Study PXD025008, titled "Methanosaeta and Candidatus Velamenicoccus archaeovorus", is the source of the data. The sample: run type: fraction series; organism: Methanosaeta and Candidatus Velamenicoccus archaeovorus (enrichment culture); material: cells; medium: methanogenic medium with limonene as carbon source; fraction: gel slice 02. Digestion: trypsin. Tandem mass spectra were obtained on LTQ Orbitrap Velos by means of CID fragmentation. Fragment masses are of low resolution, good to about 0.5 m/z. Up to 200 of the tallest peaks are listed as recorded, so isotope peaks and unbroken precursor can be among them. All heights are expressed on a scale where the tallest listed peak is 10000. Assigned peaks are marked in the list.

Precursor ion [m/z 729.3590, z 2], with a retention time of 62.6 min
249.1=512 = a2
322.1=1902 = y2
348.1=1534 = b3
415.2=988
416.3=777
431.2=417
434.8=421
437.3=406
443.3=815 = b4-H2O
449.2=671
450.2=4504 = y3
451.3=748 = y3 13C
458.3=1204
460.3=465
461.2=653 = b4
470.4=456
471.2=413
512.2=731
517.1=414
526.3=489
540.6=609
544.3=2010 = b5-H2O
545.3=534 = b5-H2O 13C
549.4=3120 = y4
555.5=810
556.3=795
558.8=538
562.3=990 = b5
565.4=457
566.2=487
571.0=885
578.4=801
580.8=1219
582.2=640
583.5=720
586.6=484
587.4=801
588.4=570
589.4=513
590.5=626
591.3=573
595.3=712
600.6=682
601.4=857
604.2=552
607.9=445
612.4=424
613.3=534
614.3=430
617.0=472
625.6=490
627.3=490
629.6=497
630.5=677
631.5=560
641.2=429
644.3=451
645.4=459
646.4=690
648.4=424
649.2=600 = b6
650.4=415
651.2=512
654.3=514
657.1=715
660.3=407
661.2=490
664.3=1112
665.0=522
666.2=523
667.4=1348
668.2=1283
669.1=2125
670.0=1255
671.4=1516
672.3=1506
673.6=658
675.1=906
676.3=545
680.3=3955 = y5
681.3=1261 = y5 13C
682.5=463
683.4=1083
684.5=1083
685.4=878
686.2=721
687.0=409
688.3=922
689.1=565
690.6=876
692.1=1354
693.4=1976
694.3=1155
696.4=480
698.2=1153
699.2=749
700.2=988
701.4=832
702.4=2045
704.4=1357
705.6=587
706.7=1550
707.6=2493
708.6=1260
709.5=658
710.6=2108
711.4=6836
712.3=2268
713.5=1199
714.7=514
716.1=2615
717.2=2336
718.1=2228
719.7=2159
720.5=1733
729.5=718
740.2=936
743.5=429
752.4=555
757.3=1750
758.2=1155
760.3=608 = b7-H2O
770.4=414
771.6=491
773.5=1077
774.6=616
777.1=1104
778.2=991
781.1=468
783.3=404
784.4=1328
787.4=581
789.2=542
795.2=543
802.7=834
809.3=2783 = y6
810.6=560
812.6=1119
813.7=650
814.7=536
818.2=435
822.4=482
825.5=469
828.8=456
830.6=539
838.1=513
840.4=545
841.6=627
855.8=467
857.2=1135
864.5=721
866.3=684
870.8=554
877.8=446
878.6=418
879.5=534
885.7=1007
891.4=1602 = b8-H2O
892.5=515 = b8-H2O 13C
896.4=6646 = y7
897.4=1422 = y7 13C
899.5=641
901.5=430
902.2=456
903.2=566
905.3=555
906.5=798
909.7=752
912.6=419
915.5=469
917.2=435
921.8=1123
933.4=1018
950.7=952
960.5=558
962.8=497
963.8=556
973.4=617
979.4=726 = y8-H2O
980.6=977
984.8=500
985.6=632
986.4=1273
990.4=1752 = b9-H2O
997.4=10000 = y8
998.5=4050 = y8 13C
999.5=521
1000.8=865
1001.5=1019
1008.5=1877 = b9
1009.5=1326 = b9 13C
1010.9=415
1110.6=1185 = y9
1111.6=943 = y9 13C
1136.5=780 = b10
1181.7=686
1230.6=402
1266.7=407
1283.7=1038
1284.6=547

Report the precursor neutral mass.
1456.703 Da, from (m/z − 1.00728) × 2.

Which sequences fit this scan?
EFAITSEMVQFR (confidence 99%)

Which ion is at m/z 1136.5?
The signal at m/z 1136.5 is annotated b10: the first 10 residues (EFAITSEMVQ), charge 1+.

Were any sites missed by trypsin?
It has none.